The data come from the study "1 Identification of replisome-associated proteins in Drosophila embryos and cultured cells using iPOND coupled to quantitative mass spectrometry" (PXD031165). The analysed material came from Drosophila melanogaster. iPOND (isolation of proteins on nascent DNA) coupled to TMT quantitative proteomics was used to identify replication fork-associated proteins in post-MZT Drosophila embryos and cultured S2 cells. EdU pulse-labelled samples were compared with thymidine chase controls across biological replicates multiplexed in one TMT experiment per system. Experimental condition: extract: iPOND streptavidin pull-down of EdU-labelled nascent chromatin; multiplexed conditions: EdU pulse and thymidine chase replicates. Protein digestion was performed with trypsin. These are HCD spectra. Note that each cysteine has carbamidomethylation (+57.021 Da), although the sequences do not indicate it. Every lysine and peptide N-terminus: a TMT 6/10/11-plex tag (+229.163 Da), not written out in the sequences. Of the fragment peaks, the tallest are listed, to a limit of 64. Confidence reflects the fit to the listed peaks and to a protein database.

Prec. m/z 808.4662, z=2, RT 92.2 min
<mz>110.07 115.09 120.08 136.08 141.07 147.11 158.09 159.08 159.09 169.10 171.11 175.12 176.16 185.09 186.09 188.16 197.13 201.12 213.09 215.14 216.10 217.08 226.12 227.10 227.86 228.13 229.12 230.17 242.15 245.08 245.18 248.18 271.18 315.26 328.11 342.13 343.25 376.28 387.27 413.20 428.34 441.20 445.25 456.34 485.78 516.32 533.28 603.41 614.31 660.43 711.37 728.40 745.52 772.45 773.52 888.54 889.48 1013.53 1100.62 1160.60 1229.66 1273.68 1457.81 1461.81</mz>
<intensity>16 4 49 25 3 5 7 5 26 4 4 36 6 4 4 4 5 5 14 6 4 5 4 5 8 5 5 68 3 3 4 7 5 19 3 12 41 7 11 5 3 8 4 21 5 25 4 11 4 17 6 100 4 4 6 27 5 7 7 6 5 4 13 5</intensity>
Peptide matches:
* LLFGIDPDEVLR (prob. 99%)
Modifications: only the fixed ones
Formula: C72[13C]4H123N16[15N]O21
Monoisotopic mass: 1614.9184 Da
Precursor error: -0.3 ppm
Backbone bonds with an ion: 9 of 11
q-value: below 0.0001
Neutral mass: 1614.918 Da
Fragment ions: y1 175.12; y3 387.27; y4 516.32; y6 728.40; y9 1013.53; y10 1160.60; y11 1273.68; b1 343.25; b2 456.34; b3 603.41; b4 660.43; b5 773.52; b6 888.54; b8 1100.62; b9 1229.66; y1-17 158.09; y2-17 271.18; y5-17 614.31; y6-17 711.37; a1 315.26; a2 428.34; a5 745.52; int(GI) 171.11; int(DP-28) 185.09; int(ID-28) 201.12; int(DP) 213.09; int(DE-28) 217.08; int(ID) 229.12; int(DE) 245.08; int(DPD) 328.11; int(PDE) 342.13; int(IDPD) 441.20; F immonium 120.08; whole tag 230.17